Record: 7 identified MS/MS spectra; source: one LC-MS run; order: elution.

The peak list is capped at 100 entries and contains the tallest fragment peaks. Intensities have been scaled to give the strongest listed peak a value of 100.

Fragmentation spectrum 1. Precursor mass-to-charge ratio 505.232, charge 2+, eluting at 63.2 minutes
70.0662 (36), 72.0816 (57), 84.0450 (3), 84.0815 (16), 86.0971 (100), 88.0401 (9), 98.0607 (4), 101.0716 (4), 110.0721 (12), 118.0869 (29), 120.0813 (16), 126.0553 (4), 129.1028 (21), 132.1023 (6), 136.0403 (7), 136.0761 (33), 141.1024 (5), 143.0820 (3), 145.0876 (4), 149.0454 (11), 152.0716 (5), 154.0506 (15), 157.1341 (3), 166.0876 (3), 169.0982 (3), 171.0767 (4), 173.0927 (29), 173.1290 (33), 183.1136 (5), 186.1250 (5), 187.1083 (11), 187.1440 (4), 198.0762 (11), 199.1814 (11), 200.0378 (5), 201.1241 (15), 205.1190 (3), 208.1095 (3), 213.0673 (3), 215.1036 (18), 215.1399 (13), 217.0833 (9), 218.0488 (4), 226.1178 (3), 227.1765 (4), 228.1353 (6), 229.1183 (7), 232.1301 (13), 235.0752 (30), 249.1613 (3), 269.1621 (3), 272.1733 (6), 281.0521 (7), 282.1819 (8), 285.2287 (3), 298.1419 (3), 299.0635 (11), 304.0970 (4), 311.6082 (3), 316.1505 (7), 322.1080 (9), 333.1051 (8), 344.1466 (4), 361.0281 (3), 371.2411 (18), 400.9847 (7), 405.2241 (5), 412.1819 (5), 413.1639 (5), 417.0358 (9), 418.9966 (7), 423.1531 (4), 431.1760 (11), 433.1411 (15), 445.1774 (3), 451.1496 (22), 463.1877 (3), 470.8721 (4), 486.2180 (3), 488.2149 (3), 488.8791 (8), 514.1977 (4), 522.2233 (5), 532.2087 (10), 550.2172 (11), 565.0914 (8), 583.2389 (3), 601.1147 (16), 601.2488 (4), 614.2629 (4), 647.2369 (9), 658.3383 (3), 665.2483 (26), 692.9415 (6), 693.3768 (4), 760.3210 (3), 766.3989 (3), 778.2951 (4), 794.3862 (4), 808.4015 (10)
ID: SM(+15.99)SEVDLNV
Reliability: 99%
Calculated monoisotopic mass: 1008.4434 Da; Protein match: Neuroblast differentiation-associated protein AHNAK (AHNAK, Q09666); Location: 570-578; Organism: Homo sapiens
Fragment ions: 72.08 [V immonium], 84.05 [E-H2O immonium], 86.10 [L/I immonium], 88.04 [D immonium], 118.09 [y1], 171.08 [b2-CH4SO], 215.10 [y2-NH3], 232.13 [y2], 235.08 [b2], 298.14 [SEV-H2O internal], 304.10 [b3-H2O], 316.15 [SEV internal], 322.11 [b3], 344.15 [EVD internal], 423.15 [a4], 431.18 [SEVD internal], 433.14 [b4-H2O], 451.15 [b4], 463.19 [M(+15.99)SEV internal], 486.22 [b5-CH4SO], 522.22 [a5], 532.21 [b5-H2O], 550.22 [b5], 601.25 [b6-CH4SO], 647.24 [b6-H2O], 665.25 [b6], 760.32 [b7-H2O]

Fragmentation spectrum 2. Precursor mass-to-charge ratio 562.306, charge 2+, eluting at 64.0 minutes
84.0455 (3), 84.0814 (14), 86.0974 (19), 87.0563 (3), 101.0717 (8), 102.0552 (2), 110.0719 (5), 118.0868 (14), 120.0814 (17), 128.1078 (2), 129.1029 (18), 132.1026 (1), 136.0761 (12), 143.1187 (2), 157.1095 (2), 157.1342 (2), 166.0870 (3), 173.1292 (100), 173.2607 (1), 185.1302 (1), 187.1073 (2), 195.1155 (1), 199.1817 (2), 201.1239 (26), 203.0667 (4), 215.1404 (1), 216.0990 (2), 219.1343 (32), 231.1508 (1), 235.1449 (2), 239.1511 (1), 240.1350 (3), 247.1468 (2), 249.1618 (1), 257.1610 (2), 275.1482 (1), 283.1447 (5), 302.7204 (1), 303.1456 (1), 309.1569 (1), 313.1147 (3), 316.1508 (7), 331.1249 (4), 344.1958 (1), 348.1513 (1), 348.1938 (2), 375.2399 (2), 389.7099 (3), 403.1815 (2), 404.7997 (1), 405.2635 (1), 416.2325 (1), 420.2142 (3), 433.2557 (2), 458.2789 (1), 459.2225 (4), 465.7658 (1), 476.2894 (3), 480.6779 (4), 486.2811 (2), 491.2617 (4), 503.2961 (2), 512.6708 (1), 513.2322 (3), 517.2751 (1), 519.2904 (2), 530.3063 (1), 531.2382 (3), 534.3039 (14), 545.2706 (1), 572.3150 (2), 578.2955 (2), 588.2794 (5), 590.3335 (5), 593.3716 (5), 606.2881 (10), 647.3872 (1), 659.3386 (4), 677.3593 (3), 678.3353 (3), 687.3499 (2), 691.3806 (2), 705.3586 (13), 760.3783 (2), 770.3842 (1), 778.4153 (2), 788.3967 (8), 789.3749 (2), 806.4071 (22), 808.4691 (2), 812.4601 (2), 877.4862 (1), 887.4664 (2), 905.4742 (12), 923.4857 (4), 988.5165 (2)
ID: SLDSQKFVTV
Reliability: 99%
Calculated monoisotopic mass: 1122.5921 Da; Protein match: Spatacsin (SPG11, Q96JI7); Location: 1958-1967; Organism: Homo sapiens
Fragment ions: 84.05 [Q-NH3 immonium], 84.08 [K-NH3 immonium], 86.10 [L/I immonium], 101.07 [Q immonium], 118.09 [y1], 120.08 [F immonium], 173.13 [a2], 201.12 [b2], 203.07 [DS internal], 216.10 [SQ internal], 219.13 [y2], 247.15 [FV internal], 257.16 [QK internal], 313.11 [DSQ-H2O internal], 316.15 [b3], 331.12 [DSQ internal], 344.20 [SQK internal], 348.19 [FVT internal], 375.24 [KFV internal], 403.18 [b4], 459.22 [DSQK internal], 476.29 [KFVT internal], 491.26 [SQKF internal], 503.30 [QKFV internal], 513.23 [b5-H2O], 531.24 [b5], 593.37 [y5], 659.34 [b6], 778.42 [a7], 788.40 [b7-H2O], 789.37 [b7-NH3], 806.41 [b7], 877.49 [a8], 887.47 [b8-H2O], 905.47 [b8], 923.49 [y8], 988.52 [b9-H2O]

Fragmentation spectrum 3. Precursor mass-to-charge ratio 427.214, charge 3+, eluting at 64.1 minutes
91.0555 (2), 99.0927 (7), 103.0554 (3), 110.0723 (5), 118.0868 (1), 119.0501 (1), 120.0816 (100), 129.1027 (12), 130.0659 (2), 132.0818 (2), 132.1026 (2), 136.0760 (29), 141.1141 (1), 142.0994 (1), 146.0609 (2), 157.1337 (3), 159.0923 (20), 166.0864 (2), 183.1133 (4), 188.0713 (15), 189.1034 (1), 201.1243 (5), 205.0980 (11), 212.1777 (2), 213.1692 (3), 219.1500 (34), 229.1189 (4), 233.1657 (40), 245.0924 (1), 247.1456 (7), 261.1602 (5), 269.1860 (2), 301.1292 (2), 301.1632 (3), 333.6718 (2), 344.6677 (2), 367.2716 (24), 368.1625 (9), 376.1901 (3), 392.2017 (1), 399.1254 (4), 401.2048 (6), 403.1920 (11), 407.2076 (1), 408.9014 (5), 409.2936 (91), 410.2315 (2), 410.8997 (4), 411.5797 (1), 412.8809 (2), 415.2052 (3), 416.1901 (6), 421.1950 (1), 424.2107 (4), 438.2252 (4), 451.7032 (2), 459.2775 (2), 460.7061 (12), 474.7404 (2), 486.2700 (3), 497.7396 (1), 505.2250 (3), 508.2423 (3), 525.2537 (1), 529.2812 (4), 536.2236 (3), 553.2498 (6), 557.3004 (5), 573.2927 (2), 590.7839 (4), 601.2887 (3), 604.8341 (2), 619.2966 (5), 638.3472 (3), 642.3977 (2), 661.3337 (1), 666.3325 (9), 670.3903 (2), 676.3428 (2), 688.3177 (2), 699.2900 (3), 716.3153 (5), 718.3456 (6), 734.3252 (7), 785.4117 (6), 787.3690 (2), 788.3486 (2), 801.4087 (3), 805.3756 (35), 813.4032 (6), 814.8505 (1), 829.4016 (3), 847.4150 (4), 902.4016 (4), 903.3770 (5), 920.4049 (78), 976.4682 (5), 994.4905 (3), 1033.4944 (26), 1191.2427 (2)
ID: VFIDSGRHYW
Reliability: 99%
Calculated monoisotopic mass: 1278.6146 Da; Protein match: E3 ubiquitin-protein ligase Midline-1 (MID1, O15344); Location: 534-543; Organism: Homo sapiens
Fragment ions: 110.07 [H immonium], 120.08 [F immonium], 136.08 [Y immonium], 159.09 [W immonium], 201.12 [ID-CO internal], 205.10 [y1], 219.15 [a2], 229.12 [ID internal], 233.17 [FI-CO internal], 247.15 [b2], 261.16 [FI internal], 301.13 [HY internal], 301.16 [SGR internal], 368.16 [y2], 376.19 [FID internal], 403.19 [y6²⁺], 416.19 [DSGR internal], 438.23 [SGRH internal], 451.70 [y7-H2O²⁺], 460.71 [y7²⁺], 505.23 [y3], 508.24 [y8-H2O²⁺], 590.78 [y9²⁺], 718.35 [y5], 787.37 [y6-H2O], 788.35 [y6-NH3], 805.38 [y6], 902.40 [y7-H2O], 903.38 [y7-NH3], 920.40 [y7], 1033.49 [y8]

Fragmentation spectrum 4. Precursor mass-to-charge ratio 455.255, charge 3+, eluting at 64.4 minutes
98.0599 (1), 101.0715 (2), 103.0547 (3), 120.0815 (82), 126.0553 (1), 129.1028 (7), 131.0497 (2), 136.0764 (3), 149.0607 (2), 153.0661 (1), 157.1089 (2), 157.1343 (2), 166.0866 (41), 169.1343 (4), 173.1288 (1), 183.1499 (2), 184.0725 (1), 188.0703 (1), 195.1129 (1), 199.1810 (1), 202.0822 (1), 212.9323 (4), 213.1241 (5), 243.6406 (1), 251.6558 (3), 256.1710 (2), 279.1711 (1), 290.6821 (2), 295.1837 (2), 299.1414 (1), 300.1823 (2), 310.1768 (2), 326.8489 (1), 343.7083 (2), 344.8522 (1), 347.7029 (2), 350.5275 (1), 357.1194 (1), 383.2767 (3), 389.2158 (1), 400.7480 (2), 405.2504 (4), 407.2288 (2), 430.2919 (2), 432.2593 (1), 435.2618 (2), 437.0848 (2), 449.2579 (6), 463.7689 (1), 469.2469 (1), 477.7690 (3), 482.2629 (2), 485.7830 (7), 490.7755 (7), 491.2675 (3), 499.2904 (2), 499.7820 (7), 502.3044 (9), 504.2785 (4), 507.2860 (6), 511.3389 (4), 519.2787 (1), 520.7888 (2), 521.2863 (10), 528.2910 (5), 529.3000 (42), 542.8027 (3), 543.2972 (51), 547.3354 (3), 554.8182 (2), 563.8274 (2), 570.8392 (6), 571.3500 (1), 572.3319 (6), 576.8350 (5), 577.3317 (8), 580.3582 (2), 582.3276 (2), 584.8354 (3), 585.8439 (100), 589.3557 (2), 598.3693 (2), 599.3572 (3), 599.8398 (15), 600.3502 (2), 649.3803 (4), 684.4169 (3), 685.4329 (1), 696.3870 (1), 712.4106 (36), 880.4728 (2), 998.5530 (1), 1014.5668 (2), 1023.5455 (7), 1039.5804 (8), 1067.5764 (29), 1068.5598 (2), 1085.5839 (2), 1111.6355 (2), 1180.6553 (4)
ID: RYLRPPNTSLF
Reliability: 99%
Calculated monoisotopic mass: 1362.7408 Da; Protein match: Serine/arginine-rich splicing factor 10 (SRSF10, O75494); Location: 3-13; Organism: Homo sapiens
Fragment ions: 120.08 [F immonium], 136.08 [Y immonium], 166.09 [y1], 195.11 [PP internal], 279.17 [y2], 295.18 [b4²⁺], 343.71 [b5²⁺], 449.26 [b7²⁺], 490.78 [b8-H2O²⁺], 491.27 [b8-NH3²⁺], 499.78 [b8²⁺], 543.30 [b9²⁺], 571.35 [b4-H2O], 572.33 [b4-NH3], 589.36 [b4], 599.84 [b10²⁺], 880.47 [b7-NH3], 998.55 [b8], 1067.58 [b9-H2O], 1068.56 [b9-NH3], 1085.58 [b9], 1180.66 [b10-H2O]

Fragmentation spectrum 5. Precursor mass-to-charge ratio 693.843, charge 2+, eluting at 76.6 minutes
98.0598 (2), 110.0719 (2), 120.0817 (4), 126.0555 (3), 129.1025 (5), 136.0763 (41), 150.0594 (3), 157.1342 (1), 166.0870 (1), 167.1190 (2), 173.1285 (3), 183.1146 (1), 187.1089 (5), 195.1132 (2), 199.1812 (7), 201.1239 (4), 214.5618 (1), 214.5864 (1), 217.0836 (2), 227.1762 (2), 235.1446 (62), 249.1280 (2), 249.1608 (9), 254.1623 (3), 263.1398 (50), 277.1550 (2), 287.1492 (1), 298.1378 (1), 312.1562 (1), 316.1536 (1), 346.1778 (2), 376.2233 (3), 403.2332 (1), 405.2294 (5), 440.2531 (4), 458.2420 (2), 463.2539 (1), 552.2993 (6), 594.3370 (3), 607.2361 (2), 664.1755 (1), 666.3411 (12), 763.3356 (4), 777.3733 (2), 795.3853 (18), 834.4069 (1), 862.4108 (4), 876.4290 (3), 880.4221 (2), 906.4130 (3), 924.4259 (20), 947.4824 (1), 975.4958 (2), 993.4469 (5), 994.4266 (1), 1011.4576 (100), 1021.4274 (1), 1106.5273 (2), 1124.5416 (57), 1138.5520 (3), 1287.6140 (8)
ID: VYISEENFRVM
Reliability: 99%
Calculated monoisotopic mass: 1385.6649 Da; Protein match: Kinesin-like protein KIF11 (KIF11, P52732); Location: 398-408; Organism: Homo sapiens
Fragment ions: 120.08 [F immonium], 136.08 [Y immonium], 150.06 [y1], 173.13 [IS-CO internal], 183.11 [IS-H2O internal], 201.12 [IS internal], 217.08 [SE internal], 235.14 [a2], 249.13 [y2], 249.16 [YI-CO internal], 263.14 [b2], 277.16 [YI internal], 376.22 [b3], 405.23 [y3], 463.25 [b4], 552.30 [y4], 666.34 [y5], 777.37 [y6-H2O], 795.39 [y6], 906.41 [y7-H2O], 924.43 [y7], 993.45 [y8-H2O], 994.43 [y8-NH3], 1011.46 [y8], 1106.53 [y9-H2O], 1124.54 [y9], 1138.55 [b9], 1287.61 [y10]

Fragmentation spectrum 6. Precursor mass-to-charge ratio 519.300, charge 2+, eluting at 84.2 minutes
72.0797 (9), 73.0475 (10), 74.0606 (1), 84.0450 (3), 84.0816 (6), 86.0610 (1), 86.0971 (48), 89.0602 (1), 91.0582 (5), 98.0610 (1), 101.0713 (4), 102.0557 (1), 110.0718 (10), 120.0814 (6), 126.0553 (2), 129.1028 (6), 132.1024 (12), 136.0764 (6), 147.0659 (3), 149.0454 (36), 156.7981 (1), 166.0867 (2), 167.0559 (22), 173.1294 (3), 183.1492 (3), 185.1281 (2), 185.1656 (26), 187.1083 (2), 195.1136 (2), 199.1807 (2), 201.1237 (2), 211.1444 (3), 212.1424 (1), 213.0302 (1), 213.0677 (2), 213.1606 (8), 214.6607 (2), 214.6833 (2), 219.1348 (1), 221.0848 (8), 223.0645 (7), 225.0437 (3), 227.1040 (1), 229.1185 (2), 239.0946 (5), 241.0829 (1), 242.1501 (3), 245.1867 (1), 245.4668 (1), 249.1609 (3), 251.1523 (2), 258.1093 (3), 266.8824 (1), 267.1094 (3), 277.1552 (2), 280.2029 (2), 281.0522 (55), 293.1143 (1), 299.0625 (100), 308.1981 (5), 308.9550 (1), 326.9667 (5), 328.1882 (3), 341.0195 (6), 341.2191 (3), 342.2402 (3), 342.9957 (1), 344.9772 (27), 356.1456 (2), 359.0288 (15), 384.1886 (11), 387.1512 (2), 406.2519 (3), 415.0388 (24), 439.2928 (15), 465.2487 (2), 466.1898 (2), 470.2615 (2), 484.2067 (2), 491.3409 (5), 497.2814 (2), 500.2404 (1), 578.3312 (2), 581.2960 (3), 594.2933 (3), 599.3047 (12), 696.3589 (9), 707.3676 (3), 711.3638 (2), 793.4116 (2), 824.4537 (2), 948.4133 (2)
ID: VLQEEPPLL
Reliability: 99%
Calculated monoisotopic mass: 1036.5805 Da; Protein match: Dual specificity mitogen-activated protein kinase kinase 7 (MAP2K7, O14733); Location: 335-343; Organism: Homo sapiens
Fragment ions: 72.08 [V immonium], 84.05 [E-H2O immonium], 86.10 [L/I immonium], 101.07 [Q immonium], 102.06 [E immonium], 132.10 [y1], 185.17 [a2], 213.16 [b2], 245.19 [y2], 308.20 [PPL internal], 341.22 [b3], 342.24 [y3], 356.15 [EEP internal], 387.15 [QEE internal], 439.29 [y4], 470.26 [b4], 484.21 [QEEP internal], 500.24 [LQEE internal], 581.30 [b5-H2O], 599.30 [b5], 696.36 [b6], 793.41 [b7]

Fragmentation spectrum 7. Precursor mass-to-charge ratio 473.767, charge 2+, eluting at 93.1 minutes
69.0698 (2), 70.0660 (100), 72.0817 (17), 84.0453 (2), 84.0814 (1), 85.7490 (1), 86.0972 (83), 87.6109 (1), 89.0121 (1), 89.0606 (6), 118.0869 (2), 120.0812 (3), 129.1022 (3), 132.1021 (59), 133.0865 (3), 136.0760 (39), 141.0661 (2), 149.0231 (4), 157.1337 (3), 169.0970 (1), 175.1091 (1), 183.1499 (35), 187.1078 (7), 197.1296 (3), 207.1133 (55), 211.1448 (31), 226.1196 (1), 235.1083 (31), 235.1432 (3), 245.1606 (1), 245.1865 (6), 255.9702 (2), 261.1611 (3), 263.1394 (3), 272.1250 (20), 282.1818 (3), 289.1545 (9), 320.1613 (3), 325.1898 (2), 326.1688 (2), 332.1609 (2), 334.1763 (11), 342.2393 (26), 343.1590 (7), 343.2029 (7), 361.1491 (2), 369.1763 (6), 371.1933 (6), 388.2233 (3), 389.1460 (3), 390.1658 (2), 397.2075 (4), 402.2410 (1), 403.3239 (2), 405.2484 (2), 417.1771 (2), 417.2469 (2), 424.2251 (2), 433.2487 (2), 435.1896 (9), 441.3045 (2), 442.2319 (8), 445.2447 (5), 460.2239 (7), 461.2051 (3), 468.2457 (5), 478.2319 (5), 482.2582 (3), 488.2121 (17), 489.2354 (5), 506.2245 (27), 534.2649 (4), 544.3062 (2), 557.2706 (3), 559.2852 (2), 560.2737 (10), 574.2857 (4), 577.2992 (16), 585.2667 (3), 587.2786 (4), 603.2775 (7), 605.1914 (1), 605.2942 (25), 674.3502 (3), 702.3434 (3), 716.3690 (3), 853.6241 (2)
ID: AYVGDVPIL
Reliability: 99%
Calculated monoisotopic mass: 945.5171 Da; Protein match: Serine/threonine-protein phosphatase 6 regulatory ankyrin repeat subunit C (ANKRD52, Q8NB46); Location: 49-57; Organism: Homo sapiens
Fragment ions: 70.07 [P immonium], 72.08 [V immonium], 86.10 [L/I immonium], 132.10 [y1], 136.08 [Y immonium], 183.15 [PI-CO internal], 197.13 [VP internal], 207.11 [a2], 211.14 [PI internal], 235.11 [b2], 235.14 [YV-CO internal], 245.19 [y2], 263.14 [YV internal], 272.13 [VGD internal], 320.16 [YVG internal], 334.18 [b3], 342.24 [y3], 369.18 [GDVP internal], 371.19 [VGDV internal], 435.19 [YVGD internal], 441.30 [y4], 478.23 [a5], 488.21 [b5-H2O], 506.22 [b5], 577.30 [a6], 587.28 [b6-H2O], 605.29 [b6], 674.35 [a7], 702.34 [b7]

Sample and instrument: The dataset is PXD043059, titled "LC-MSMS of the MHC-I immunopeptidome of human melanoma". The sample material stems from Homo sapiens. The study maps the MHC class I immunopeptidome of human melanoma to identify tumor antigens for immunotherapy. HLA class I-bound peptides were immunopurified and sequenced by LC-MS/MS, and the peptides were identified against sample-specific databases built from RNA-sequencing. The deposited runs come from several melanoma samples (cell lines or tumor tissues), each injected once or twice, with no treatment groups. Recorded for this sample: extract: MHC class I immunoprecipitated peptides. Digestion enzyme: none used. The spectra were recorded on orbitrap.